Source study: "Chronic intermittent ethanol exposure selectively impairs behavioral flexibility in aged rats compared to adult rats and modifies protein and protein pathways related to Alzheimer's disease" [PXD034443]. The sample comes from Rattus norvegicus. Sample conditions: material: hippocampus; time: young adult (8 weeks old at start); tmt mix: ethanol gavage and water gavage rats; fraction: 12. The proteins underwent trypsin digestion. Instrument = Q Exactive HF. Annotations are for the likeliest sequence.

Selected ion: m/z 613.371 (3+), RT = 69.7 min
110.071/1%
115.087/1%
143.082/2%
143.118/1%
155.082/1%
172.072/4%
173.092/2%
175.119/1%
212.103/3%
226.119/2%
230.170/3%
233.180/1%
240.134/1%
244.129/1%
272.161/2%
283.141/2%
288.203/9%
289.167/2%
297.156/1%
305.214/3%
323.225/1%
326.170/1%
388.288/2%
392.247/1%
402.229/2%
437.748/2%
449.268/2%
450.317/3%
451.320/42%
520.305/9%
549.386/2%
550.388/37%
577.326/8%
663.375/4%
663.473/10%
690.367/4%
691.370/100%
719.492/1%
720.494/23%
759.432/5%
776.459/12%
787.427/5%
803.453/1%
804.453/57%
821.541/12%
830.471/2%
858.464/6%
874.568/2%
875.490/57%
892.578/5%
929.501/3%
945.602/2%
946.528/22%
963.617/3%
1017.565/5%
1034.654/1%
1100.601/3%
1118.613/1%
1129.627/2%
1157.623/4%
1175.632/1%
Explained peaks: y1 +K(tmtpro) = 451.320, y2 +V = 550.388, y3 +L = 663.473, y4 +G = 720.494, y5 +T = 821.541, y6 +A = 892.578, y7 +A = 963.617, y8 +A = 1034.654, b1 +(tmtpro)-S = 392.247, b2 +G = 449.268, b3 +A = 520.305, b4 +G = 577.326, b5 +N = 691.370, b6 +I = 804.453, b7 +A = 875.490, b8 +A = 946.528, b9 +A = 1017.565, b10 +T = 1118.613, b11 +G = 1175.632, y6-H2O = 874.568, y7-H2O = 945.602, b6-NH3 = 787.427, b7-NH3 = 858.464, b8-NH3 = 929.501, b10-H2O = 1100.601, b11-H2O = 1157.623, a5 = 663.375, a6 = 776.459, internal AA-CO = 115.087, internal AA = 143.082, internal AT-H2O = 155.082, internal GN = 172.072, internal AT = 173.092, internal AAT-H2O = 226.119, internal AAT = 244.129, internal TGL = 272.161, cleaved tag = 305.214
Candidate: (tmtpro)-SGAGNIAAATGLVK(tmtpro)
Confidence: confident
PTMs: a TMTpro tag on the N-terminus and a TMTpro tag on K14 | Chemical formula: C68[13C]14H142N18[15N]4O24 | Matched intensity: 89% | Bonds covered: 13 of 13 | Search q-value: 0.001 | Specificity: one end was not made by the enzyme | Order not fixed by the main ion series: none